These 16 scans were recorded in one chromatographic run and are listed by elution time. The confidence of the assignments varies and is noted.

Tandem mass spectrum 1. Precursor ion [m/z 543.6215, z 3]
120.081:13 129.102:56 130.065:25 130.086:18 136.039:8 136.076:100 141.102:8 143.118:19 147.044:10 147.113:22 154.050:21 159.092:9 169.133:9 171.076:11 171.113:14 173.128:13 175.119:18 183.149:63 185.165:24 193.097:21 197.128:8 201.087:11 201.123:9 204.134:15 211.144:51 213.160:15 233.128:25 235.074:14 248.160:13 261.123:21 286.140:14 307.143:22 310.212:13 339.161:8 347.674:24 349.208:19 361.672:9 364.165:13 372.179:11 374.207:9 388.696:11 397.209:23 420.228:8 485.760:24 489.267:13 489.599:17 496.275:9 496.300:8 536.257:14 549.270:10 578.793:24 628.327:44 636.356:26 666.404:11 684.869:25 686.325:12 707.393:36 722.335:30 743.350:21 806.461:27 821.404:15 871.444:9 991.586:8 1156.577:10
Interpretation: YPLVADVKH(+57.02)EIC(+57.02)K 70%
Interpreted peaks: immonium Y at 136.076, y1-H2O at 129.102, y10++ at 628.327, a2 at 233.128, y11++ at 684.869, y7++ at 485.760, y9++ at 578.793, y1 at 147.113, y2 at 307.143, b2 at 261.123, y5 at 743.350, y1-NH3 at 130.086, y12+++ iso1 at 489.599, int. VAD at 286.140, int. PLV at 310.212, y12+++ at 489.267, y5++ at 372.179, y4 at 549.270, y9 at 1156.577, int. PLVAD at 496.275, y6 at 871.444, b3 at 374.207, y3 at 420.228

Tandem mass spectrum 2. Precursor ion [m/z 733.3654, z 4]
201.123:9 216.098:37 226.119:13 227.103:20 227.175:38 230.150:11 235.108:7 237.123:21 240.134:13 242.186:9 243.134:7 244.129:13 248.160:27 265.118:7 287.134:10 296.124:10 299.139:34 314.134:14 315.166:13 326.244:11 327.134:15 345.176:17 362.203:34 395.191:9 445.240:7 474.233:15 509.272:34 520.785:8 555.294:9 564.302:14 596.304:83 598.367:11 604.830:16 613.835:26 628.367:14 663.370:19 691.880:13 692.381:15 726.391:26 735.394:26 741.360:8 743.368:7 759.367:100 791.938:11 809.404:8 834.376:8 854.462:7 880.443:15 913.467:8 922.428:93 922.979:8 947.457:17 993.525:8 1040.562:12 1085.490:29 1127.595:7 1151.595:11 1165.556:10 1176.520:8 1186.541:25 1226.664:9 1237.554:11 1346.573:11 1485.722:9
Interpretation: LKKEEPESVSVVGSLC(+57.02)TYYYSFNTK with an M+2 precursor 99%
Matched intensity: 78%
Interpreted peaks: y6 at 759.367, y7 at 922.428, y5 at 596.304, int. NT at 216.098, y4 at 509.272, int. YY-CO at 299.139, y3 at 362.203, y8 at 1085.490, y2 at 248.160, b14-H2O++ at 726.391, b11++ at 613.835, b14++ at 735.394, y9 at 1186.541, int. TY-CO at 237.123, int. EP at 227.103, b12++ at 663.370, y3-NH3 at 345.176, b11-H2O++ at 604.830, int. YY at 327.134, b13++ iso1 at 692.381, b10++ at 564.302, int. PES at 314.134, b5 at 628.367, b13++ at 691.880, int. VGS at 244.129, int. VGS-H2O at 226.119, b9 at 1040.562, y10 at 1346.573, b15++ at 791.938, y2-H2O at 230.150, int. PES-H2O at 296.124, b2 at 242.186, b10-H2O++ at 555.294, b11 at 1226.664, int. SL at 201.123, b9++ at 520.785, y6-H2O at 741.360, b17-H2O++ at 913.467, b10 at 1127.595, int. TY at 265.118, int. SF at 235.108, b7 at 854.462

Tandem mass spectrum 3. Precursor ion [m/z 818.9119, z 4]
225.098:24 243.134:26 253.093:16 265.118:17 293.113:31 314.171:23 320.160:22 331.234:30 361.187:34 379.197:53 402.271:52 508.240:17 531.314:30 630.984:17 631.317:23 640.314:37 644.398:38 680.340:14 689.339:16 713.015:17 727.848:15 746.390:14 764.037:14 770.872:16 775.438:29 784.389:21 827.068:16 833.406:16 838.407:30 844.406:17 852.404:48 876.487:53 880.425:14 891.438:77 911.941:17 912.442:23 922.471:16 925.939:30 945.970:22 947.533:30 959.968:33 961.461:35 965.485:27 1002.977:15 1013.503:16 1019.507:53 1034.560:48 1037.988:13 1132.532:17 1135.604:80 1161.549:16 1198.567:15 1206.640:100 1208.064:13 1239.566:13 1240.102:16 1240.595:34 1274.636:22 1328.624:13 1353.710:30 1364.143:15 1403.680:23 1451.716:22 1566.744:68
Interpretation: SKYELEQYRQELVDHFATSATMLEALAK with an M+1 precursor 99%
Matched intensity: 61%
Interpreted peaks: y12 at 1206.640, y11 at 1135.604, b14++ at 891.438, b3 at 379.197, y26+++ at 1019.507, y8 at 876.487, y4 at 402.271, y10 at 1034.560, y6 at 644.398, b15+++ at 640.314, b21-NH3++ at 1240.595, b3-H2O at 361.187, b15++ at 959.968, int. YE at 293.113, y5 at 531.314, y13 at 1353.710, y3 at 331.234, y7 at 775.438, y18-NH3++ at 965.485, int. EL at 243.134, int. DH-CO at 225.098, int. LEA at 314.171, int. FAT at 320.160, b12++ at 784.389, b17+++ at 713.015, b4 at 508.240, int. YE-CO at 265.118, int. DH at 253.093, b16+++ at 689.339, b21-H2O++ at 1240.102, b11++ at 727.848

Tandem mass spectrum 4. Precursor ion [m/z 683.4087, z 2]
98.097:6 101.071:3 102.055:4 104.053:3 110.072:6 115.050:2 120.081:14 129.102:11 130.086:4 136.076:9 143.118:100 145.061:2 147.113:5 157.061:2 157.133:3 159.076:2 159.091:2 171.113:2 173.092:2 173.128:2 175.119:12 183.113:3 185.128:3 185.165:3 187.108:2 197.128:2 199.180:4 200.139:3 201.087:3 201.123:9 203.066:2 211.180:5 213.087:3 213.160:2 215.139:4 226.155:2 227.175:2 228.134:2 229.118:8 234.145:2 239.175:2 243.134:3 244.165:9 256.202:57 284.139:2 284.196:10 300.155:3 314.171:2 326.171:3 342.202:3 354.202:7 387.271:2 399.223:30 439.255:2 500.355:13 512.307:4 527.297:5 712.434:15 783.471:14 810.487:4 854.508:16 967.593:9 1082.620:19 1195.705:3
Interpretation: (+57.02)-LLDLAAPDIIVR 90%
Matched intensity: 71%
Interpreted peaks: a1 at 143.118, a2 at 256.202, b3 at 399.223, y10 at 1082.620, y8 at 854.508, y6 at 712.434, y7 at 783.471, y4 at 500.355, y1 at 175.119, b2 at 284.196, int. LD-CO at 201.123, y9 at 967.593, int. LD at 229.118, int. II-CO at 199.180, b4 at 512.307, int. PD at 213.087, int. LA-CO at 157.133, int. PDI at 326.171, int. LDL at 342.202, int. LA at 185.128, y11 at 1195.705, int. IV-CO at 185.165, int. DLA at 300.155, int. II at 227.175, b1 at 171.113, int. PDII at 439.255, int. IV at 213.160, y3 at 387.271

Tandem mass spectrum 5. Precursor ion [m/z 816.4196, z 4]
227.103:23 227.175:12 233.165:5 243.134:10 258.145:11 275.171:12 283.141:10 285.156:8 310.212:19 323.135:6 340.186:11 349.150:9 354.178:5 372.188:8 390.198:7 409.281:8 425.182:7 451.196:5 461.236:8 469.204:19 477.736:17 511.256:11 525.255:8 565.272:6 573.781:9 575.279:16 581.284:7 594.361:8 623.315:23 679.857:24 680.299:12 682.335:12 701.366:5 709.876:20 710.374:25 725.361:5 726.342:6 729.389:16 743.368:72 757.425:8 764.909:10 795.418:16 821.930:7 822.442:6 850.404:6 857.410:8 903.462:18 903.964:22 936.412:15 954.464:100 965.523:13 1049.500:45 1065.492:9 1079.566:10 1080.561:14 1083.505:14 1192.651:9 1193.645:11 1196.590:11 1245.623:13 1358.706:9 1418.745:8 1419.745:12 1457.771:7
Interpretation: AQQEDLHNIPVLVANYFLLEPNPANADQK with an M+1 precursor 99%
Matched intensity: 76%
Interpreted peaks: y9 at 954.464, y7 at 743.368, b9 at 1049.500, b12++ at 679.857, int. EP at 227.103, b11++ at 623.315, b16++ iso1 at 903.964, int. PANAD at 469.204, int. IPV at 310.212, b16++ at 903.462, y9++ at 477.736, y5 at 575.279, b13++ at 729.389, b8 at 936.412, y10 at 1083.505, b11 at 1245.623, y2 at 275.171, int. LL at 227.175, int. LEP at 340.186, y2-NH3 at 258.145, y11 at 1196.590, int. LE at 243.134, b14++ at 764.909, int. NPA at 283.141, b10++ at 573.781, b12 at 1358.706, y10-H2O at 1065.492, int. ANY at 349.150, int. PVLVAN at 594.361, int. PVLV at 409.281, y8 at 857.410, int. VAN at 285.156, b9++ at 525.255, y7++ at 372.188, y4 at 461.236, int. NYF at 425.182, b13 at 1457.771, b15++ at 821.930, y3 at 390.198, y7-NH3 at 726.342, b10-NH3++ at 565.272, int. PANA at 354.178, y7-H2O at 725.361

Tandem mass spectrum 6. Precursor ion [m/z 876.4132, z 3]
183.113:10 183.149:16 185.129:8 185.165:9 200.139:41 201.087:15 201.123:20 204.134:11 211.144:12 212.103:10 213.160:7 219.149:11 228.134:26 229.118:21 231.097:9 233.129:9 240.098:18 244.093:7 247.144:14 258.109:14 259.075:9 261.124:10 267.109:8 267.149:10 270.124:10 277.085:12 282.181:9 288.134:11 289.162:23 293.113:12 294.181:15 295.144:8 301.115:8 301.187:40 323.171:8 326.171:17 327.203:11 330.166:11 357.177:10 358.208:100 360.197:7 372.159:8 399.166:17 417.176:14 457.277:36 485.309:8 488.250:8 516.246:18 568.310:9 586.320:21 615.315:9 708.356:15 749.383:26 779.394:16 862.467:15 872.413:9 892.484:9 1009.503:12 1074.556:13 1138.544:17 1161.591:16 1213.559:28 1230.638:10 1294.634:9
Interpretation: WTEVVEQMAEQGVEM(+15.99)LYEVGPGK with an M+2 precursor 98%
Matched intensity: 44%
Interpreted peaks: y4 at 358.208, y3 at 301.187, y5 at 457.277, y7 at 749.383, y6 at 586.320, b4 at 516.246, b3-H2O at 399.166, y10 at 1138.544, y8 at 862.467, b3 at 417.176, y9 at 1009.503, y2 at 204.134, b2 at 288.134, int. TEV at 330.166, int. VEQ at 357.177, b2-H2O at 270.124, y12-CH4SO at 1230.638, int. GPG at 212.103, y12 at 1294.634, b7 at 872.413, b5 at 615.315, y6-H2O at 568.310, a4 at 488.250

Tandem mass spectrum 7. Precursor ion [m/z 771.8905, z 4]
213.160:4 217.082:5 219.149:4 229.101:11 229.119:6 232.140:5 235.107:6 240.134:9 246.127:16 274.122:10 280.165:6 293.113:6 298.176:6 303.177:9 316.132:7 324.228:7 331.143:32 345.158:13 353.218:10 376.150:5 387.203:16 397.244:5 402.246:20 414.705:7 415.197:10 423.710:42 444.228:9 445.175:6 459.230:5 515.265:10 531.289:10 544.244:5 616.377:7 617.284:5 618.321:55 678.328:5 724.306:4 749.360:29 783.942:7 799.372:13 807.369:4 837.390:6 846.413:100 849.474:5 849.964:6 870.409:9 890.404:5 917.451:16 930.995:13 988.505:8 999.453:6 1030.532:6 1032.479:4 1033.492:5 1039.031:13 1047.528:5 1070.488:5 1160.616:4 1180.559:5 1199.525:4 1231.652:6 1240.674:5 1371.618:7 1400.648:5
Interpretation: AVC(+57.02)IAYETVTDYMGRLPLLAPMSEVAGR with an M+1 precursor 99%
Matched intensity: 75%
Interpreted peaks: y8 at 846.413, y6 at 618.321, y8++ at 423.710, b3 at 331.143, y7 at 749.360, y4 at 402.246, int. C(+57.02)I-CO at 246.127, y9 at 917.451, y19++ at 1039.031, int. C(+57.02)IA at 345.158, y17++ at 930.995, int. PM at 229.101, y8-NH3++ at 415.197, int. C(+57.02)I at 274.122, y5 at 531.289, b5 at 515.265, y3 at 303.177, b4 at 444.228, y18++ at 988.505, int. PMS at 316.132, y15++ at 783.942, y8-H2O++ at 414.705, int. LPL at 324.228, int. EV at 229.119, int. AY at 235.107, int. YE at 293.113, int. PMSE at 445.175, y10 at 1030.532, y2 at 232.140, b6 at 678.328, int. TD at 217.082, y12 at 1240.674, int. PMSEV at 544.244, b8-H2O at 890.404, y9++ at 459.230, b7 at 807.369

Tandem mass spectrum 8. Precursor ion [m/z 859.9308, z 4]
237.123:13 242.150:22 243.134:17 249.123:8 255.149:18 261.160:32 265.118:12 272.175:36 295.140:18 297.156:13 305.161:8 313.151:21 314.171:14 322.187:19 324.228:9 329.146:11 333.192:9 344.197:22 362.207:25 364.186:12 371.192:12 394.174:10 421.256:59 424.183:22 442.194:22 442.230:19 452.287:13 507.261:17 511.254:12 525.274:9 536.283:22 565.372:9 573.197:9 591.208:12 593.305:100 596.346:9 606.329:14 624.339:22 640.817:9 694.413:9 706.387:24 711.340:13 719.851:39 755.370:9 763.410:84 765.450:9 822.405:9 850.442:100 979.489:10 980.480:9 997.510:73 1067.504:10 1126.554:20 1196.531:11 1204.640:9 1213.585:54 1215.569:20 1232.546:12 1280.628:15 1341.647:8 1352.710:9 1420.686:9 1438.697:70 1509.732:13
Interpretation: LFTYVSETGSM(+15.99)PILGAIEAPQSEFSGLGDVFR with an M+2 precursor 99%
Matched intensity: 82%
Interpreted peaks: y8 at 850.442, y5 at 593.305, y7 at 763.410, y9 at 997.510, y13 at 1438.697, y3 at 421.256, y11 at 1213.585, y13++ at 719.851, b2 at 261.160, b3 at 362.207, y6 at 706.387, int. LGA at 242.150, b3-H2O at 344.197, y4 at 536.283, int. PQSE at 442.194, b5 at 624.339, int. PQS at 313.151, y10 at 1126.554, y2 at 322.187, int. PQS-H2O at 295.140, b4-H2O at 507.261, int. IE at 243.134, int. AIE at 314.171, b5-H2O at 606.329, y5++ at 297.156, y14 at 1509.732, int. PILGA at 452.287, y13-NH3++ at 711.340, int. TY-CO at 237.123, b11 at 1232.546, int. TYV at 364.186, int. GAIE at 371.192, int. TY at 265.118, int. FTYV at 511.254, b10-H2O at 1067.504, b4 at 525.274, y13-H2O at 1420.686, int. PILGAI at 565.372, a5 at 596.346, b7-H2O at 822.405, b9-H2O at 980.480, y14++ at 755.370, int. PIL at 324.228, y2-NH3 at 305.161, int. FT at 249.123, y12 at 1341.647

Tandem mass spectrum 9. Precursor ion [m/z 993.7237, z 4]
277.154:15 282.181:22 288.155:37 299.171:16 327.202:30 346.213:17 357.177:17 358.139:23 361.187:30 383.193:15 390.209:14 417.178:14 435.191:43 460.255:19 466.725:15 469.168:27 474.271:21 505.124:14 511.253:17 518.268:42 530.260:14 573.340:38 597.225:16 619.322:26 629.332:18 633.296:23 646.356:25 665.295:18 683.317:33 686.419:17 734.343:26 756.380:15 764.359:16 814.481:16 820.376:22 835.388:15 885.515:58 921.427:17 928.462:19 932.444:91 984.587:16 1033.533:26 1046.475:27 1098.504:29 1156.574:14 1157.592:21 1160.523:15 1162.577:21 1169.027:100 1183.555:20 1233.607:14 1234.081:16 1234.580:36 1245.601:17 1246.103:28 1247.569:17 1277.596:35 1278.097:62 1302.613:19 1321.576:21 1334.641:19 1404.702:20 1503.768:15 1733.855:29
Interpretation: VFVNLDEQGGNEISTGLGFFDHMLDQIATHGGFQM(+15.99)K with an M+3 precursor 90%
Matched intensity: 29%
Interpreted peaks: y23++ iso1 at 1278.097, b5 at 573.340, y22++ iso1 at 1234.580, y23++ at 1277.596, y6 at 683.317, y19++ at 1098.504, y23-CH4SO++ iso1 at 1246.103, y6-CH4SO at 619.322, y7 at 820.376, y21++ at 1183.555, y9-CH4SO at 928.462, b4 at 460.255, y8 at 921.427, b3 at 346.213, y23-CH4SO++ at 1245.601, y22++ at 1234.081, y7-CH4SO at 756.380, y11 at 1233.607

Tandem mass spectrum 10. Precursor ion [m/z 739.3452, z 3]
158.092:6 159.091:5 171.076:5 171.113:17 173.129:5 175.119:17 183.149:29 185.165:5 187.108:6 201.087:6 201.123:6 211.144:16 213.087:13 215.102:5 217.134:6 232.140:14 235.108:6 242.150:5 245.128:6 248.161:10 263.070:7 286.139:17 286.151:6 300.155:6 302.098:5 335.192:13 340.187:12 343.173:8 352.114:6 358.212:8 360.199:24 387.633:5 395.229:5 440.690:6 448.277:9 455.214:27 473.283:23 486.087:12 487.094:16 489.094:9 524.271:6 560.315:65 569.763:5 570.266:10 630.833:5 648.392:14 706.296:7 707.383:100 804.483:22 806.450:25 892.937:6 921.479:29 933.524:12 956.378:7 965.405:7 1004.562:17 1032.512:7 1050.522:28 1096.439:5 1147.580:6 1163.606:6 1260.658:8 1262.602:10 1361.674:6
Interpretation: AVDM(+15.99)PFLLPIEDVFSIQGR plus an iron(III) ion in place of three protons (+52.911 Da), site not determined 90%
Interpreted peaks: y6 at 707.383, y5 at 560.315, int. LP-CO at 183.149, y8 at 921.479, y9 at 1050.522, int. PIED at 455.214, y7 at 806.450, y3 at 360.199, y4 at 473.283, y1 at 175.119, b2 at 171.113, int. LP at 211.144, y2 at 232.140, int. PIE at 340.187, b4 at 486.087, y11 at 1260.658, y3-NH3 at 343.173, int. PFL at 358.212, b8 at 956.378, y9-H2O at 1032.512, int. PF at 245.128, int. SI at 201.123, y1-NH3 at 158.092, int. FS at 235.108, int. PF-CO at 217.134, int. DV-CO at 187.108, y10 at 1163.606, y11++ at 630.833, int. IQ at 242.150, int. SI-CO at 173.129, int. DV at 215.102

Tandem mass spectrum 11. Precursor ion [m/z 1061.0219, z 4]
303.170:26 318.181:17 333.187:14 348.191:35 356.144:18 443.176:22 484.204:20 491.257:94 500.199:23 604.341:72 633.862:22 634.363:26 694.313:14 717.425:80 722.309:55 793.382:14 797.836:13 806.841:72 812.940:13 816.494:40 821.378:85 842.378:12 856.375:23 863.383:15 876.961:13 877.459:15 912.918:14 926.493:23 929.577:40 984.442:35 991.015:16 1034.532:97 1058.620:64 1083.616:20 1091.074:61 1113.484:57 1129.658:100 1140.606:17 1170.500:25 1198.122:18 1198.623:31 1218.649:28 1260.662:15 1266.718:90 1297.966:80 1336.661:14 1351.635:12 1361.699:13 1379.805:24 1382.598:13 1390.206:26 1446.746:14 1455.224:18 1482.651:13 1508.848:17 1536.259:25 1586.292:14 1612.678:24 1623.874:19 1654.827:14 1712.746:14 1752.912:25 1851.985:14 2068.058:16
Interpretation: YAIPEEQTHVYEGPTEDVISEVEDELHAELVILGTTGR with an M+2 precursor 95%
Matched intensity: 67%
Interpreted peaks: y11 at 1129.658, y19++ at 1034.532, y5 at 491.257, y12 at 1266.718, y7 at 717.425, y35+++ at 1297.966, y6 at 604.341, y10 at 1058.620, y20++ at 1091.074, int. PEEQTH at 722.309, y9 at 929.577, y8 at 816.494, b3 at 348.191, y22++ iso1 at 1198.623, y12++ iso1 at 634.363, y26++ at 1390.206, y28++ at 1536.259, y16 at 1752.912, y13 at 1379.805, y17++ at 926.493, int. PTED at 443.176, y12++ at 633.862, int. PEEQ at 484.204, y15 at 1623.874, y22++ at 1198.122, int. PEE at 356.144, y21++ at 1140.606, y14 at 1508.848, y19 at 2068.058, y18++ at 991.015, y16++ iso1 at 877.459, y17 at 1851.985, y3 at 333.187, y25++ at 1361.699, y16++ at 876.961

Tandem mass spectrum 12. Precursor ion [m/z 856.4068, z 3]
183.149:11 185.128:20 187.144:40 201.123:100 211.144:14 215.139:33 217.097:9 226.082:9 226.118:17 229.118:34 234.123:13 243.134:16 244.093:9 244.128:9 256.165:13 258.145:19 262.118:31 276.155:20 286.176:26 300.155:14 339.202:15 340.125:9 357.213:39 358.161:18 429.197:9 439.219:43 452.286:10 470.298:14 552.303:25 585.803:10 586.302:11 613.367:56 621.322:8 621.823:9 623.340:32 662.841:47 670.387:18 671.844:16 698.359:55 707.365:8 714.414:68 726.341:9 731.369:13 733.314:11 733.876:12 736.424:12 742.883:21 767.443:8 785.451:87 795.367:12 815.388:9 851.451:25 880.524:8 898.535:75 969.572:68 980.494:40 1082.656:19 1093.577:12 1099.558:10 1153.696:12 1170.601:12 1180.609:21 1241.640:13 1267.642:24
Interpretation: DIENNFSAFNFSSIEDIALYEK with an M+1 precursor 98%
Matched intensity: 30%
Interpreted peaks: a2 at 201.123, y3 at 439.219, y8 at 980.494, b2 at 229.118, y5 at 623.340, y4 at 552.303, y7 at 851.451, y11 at 1267.642, y10 at 1180.609, y2 at 276.155, y2-H2O at 258.145, b3 at 358.161, int. DIA at 300.155, y9 at 1093.577, y6 at 736.424, b6 at 733.314, int. EDIA at 429.197

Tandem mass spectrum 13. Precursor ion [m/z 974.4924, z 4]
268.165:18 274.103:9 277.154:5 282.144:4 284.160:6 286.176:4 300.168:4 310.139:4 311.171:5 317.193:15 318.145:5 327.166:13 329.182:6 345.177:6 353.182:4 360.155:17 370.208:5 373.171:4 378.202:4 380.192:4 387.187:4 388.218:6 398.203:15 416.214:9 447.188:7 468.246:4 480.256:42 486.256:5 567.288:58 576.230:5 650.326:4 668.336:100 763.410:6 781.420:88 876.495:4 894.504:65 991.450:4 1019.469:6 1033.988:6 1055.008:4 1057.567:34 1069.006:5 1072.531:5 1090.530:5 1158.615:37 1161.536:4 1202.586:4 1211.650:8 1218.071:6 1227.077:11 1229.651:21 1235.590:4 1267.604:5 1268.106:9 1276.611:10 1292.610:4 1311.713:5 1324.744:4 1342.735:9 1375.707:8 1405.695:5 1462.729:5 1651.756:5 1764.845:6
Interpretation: GLASSPFDSEGLYTQDREIITDGVLATYLLTSYAAR with an M+1 precursor 90%
Matched intensity: 83%
Interpreted peaks: y6 at 668.336, y7 at 781.420, y8 at 894.504, y5 at 567.288, y4 at 480.256, y10 at 1158.615, y9 at 1057.567, y11 at 1229.651, int. LAT-H2O at 268.165, int. PFD at 360.155, b5-H2O at 398.203, y3 at 317.193, b23++ at 1227.077, b24++ at 1276.611, int. SEG at 274.103, b5 at 416.214, b24-NH3++ at 1268.106, y12 at 1342.735, y11-H2O at 1211.650, int. SPFD at 447.188, b4 at 329.182, b19++ at 1033.988, b23-H2O++ at 1218.071, y7-H2O at 763.410, a5 at 388.218, b20++ at 1090.530, b24-H2O++ at 1267.604, int. LY at 277.154, int. PFDSE at 576.230, b4-H2O at 311.171, int. TDGV at 373.171, int. LAT at 286.176, b12 at 1161.536, int. SEGL at 387.187, y3-NH3 at 300.168, y6-H2O at 650.326, int. LYT at 378.202, y8-H2O at 876.495

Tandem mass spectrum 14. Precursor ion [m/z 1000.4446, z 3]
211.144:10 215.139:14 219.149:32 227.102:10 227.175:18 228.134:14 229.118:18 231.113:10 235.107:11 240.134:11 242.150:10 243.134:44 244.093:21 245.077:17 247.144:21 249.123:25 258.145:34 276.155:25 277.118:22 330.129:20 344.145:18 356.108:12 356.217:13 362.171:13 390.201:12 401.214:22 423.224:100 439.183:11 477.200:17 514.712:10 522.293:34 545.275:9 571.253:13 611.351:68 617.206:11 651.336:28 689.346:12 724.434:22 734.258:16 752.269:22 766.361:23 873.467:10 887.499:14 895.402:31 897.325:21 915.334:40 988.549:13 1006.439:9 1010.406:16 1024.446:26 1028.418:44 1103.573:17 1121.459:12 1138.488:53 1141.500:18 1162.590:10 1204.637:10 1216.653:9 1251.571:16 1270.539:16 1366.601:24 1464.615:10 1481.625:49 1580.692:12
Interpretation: TSGC(+57.02)SGMAYILEFVDDLNEEDEVFEK with an M+2 precursor 99%
Matched intensity: 75%
Interpreted peaks: y3 at 423.224, y9 at 1138.488, y12 at 1481.625, int. LE at 243.134, b10 at 1028.418, b9 at 915.334, y4 at 522.293, y2-H2O at 258.145, int. FV-CO at 219.149, y7 at 895.402, y5 at 651.336, y8 at 1024.446, int. EF-CO at 249.123, y2 at 276.155, y11 at 1366.601, y6 at 766.361, b8 at 752.269, int. EF at 277.118, b9-H2O at 897.325, int. NE at 244.093, int. FV at 247.144, int. VDD at 330.129, int. DDL at 344.145, int. DL at 229.118, b11 at 1141.500, int. IL at 227.175, int. FVDD at 477.200, int. ED at 245.077, b10-H2O at 1010.406, b8-H2O at 734.258, y10 at 1251.571, b12 at 1270.539, int. LE-CO at 215.139, int. LN at 228.134, int. ILE at 356.217, int. FVD at 362.171, int. LEF at 390.201, y9-NH3 at 1121.459, y13 at 1580.692, int. AY at 235.107, y8-H2O at 1006.439

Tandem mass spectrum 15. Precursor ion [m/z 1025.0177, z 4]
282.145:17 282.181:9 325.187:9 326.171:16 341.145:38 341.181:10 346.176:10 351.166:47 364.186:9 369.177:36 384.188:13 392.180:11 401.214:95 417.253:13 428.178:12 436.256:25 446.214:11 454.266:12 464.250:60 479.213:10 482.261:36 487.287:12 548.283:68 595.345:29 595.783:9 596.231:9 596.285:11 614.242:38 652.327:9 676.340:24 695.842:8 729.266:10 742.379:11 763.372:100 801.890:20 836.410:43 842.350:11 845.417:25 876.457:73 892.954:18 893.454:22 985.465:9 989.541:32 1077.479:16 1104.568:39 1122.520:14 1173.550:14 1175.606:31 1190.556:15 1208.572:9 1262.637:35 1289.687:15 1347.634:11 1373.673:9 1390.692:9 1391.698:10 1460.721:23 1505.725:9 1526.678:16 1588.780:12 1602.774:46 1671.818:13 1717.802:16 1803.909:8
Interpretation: Q(+0.98)VASIIMNEHPQIQTIVLSYLDPDQSADILSQFPER 60% or QVASIIMN(+0.98)EHPQIQTIVLSYLDPDQSADILSQFPER 15%
Interpreted peaks (first sequence): y6 at 763.372, y3 at 401.214, y7 at 876.457, y4 at 548.283, y14 at 1602.774, y9 at 1104.568, int. PDQSAD at 614.242, int. PDQ at 341.145, b4-H2O at 369.177, b5-H2O at 482.261, y11 at 1262.637, y8 at 989.541, y10 at 1175.606, b6-H2O at 595.345, y5 at 676.340, y14++ at 801.890, b3-H2O at 282.145, y15 at 1717.802, int. LDP at 326.171, y3-NH3 at 384.188, int. PDQS at 428.178, int. YLD at 392.180, int. LSY-H2O at 346.176, y12 iso1 at 1391.698, int. SYLD at 479.213, int. LSY at 364.186, y12 at 1390.692, y13 at 1505.725, y12-NH3 at 1373.673

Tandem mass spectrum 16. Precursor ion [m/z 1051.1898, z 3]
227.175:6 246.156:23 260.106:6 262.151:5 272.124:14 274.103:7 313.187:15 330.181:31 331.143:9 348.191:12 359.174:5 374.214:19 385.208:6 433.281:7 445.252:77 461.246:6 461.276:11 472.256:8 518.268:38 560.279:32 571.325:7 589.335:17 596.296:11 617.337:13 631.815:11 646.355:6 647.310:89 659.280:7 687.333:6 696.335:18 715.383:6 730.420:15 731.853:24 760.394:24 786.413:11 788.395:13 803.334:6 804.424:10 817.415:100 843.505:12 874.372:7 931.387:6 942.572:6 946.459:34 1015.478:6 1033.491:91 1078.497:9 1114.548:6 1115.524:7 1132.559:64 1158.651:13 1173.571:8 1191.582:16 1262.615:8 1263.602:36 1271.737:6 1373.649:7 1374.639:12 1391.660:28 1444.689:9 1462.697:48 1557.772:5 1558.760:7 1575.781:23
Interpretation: VTFLGAGSAGC(+57.02)GIAEAIIAQMVSEGISDAQAR with an M+1 precursor 99%
Matched intensity: 86%
Interpreted peaks: y8 at 817.415, y10 at 1033.491, y6 at 647.310, y4 at 445.252, y11 at 1132.559, b16 at 1462.697, y12 at 1263.602, y9 at 946.459, y5 at 560.279, b3-H2O at 330.181, b15 at 1391.660, y14++ at 731.853, y7 at 760.394, y2 at 246.156, b17 at 1575.781, y3 at 374.214, y13++ at 696.335, b6 at 589.335, b13 at 1191.582, int. IAQ at 313.187, int. AEA at 272.124, y15++ at 788.395, b3 at 348.191, y13-NH3 at 1374.639, b9-H2O at 786.413, b4 at 461.276, b9 at 804.424, int. C(+57.02)GI at 331.143, b16-H2O at 1444.689, b12 at 1078.497, b14 at 1262.615, b13-H2O at 1173.571, b6-H2O at 571.325, y11-NH3 at 1115.524, int. SEG at 274.103, y15-NH3 at 1558.760, b15-H2O at 1373.649, a4 at 433.281, y13-H2O++ at 687.333, b7 at 646.355, int. IAEA at 385.208, y10-H2O at 1015.478, y11-H2O at 1114.548, int. II at 227.175, b8-H2O at 715.383, int. QM at 260.106, b17-H2O at 1557.772, int. QMV at 359.174

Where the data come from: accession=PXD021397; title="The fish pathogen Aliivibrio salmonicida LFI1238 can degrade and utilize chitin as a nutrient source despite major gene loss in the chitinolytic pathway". Biological source: Aliivibrio salmonicida LFI1238. Conditions of this sample: strain: LFI1238; medium: minimal medium with 1% beta-chitin as sole carbon source; time: mid-exponential phase. Proteolysis: trypsin. Fragmentation by HCD; spectra measured on Q Exactive.